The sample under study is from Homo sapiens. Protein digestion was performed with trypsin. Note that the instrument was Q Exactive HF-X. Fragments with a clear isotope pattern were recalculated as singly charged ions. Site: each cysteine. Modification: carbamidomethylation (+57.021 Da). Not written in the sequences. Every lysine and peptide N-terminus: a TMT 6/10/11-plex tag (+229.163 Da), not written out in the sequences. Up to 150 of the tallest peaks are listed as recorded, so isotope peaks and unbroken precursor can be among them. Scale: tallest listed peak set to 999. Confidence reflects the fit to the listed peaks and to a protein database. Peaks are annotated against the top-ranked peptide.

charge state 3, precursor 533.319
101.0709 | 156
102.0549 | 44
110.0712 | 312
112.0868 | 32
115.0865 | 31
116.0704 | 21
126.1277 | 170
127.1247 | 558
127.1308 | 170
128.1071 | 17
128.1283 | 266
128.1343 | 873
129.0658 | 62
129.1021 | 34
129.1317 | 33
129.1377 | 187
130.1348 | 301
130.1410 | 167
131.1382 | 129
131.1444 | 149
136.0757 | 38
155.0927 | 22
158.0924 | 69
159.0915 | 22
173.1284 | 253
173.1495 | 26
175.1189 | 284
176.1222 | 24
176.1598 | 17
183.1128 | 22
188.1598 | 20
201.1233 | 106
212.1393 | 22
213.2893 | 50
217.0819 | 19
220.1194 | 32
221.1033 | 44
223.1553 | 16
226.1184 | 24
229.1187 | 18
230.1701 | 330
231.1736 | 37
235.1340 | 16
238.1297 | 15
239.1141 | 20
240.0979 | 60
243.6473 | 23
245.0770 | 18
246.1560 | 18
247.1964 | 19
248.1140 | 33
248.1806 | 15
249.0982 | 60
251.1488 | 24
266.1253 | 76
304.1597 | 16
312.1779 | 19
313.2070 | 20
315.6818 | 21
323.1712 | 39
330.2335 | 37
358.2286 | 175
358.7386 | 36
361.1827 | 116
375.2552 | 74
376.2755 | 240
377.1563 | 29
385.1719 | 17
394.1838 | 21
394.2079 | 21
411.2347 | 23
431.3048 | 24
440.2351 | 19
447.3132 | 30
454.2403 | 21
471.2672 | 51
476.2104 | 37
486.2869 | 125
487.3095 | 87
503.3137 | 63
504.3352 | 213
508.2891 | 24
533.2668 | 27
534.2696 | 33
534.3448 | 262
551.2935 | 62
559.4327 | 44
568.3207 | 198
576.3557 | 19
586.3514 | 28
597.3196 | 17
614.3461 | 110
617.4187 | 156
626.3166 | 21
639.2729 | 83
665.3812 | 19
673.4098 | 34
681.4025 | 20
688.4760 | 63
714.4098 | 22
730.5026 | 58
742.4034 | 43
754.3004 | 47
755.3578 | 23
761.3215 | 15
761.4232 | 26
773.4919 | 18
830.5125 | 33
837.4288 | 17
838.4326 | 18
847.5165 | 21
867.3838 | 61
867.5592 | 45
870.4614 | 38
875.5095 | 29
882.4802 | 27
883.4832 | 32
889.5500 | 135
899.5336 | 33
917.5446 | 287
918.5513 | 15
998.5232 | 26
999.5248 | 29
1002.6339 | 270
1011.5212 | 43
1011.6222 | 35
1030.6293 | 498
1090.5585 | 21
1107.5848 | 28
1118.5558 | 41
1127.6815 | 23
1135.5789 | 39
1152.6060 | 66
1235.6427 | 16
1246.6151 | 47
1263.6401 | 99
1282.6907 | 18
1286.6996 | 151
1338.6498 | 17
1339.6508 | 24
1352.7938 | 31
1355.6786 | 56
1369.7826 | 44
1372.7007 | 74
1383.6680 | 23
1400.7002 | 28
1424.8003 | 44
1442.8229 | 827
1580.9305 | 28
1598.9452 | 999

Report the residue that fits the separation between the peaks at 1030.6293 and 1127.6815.
Observed 97.0522, residue mass 97.0528, matched to proline (P).

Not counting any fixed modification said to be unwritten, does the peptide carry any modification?
None to report.

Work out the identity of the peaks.
175.1189 (y1 +R), 246.1560 (y2 +A), 471.2672 (y4 +PQ), 568.3207 (y5 +P), 681.4025 (y6 +L), 882.4802 (y9 +GGS), 1011.5212 (y10 +E), 358.7386 (b2++ +KE), 773.4919 (b3 +G), 830.5125 (b4 +G), 917.5446 (b5 +S), 1030.6293 (b6 +L), 1127.6815 (b7 +P), 1352.7938 (b9 +PQ), 158.0924 (y1-NH3), 454.2403 (y4-NH3), 551.2935 (y5-NH3), 899.5336 (b5-H2O), 559.4327 (a1), 688.4760 (a2), 889.5500 (a5), 1002.6339 (a6), 101.0709 (immonium Q), 102.0549 (immonium E), 112.0868 (immonium R-NH3), 230.1701 (cleaved tag), 126.1277 (reporter), 127.1247 (reporter), 127.1308 (reporter), 128.1283 (reporter), 128.1343 (reporter), 129.1317 (reporter), 129.1377 (reporter), 130.1348 (reporter), 130.1410 (reporter), 131.1382 (reporter), 131.1444 (reporter), 176.1222 (y1 isotope), 231.1736 (cleaved tag isotope), 918.5513 (b5 isotope)

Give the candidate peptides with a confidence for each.
KEGGSLPPQAR [confident, 99%]

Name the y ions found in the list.
y1, y2, y4, y5, y6, y9 and y10.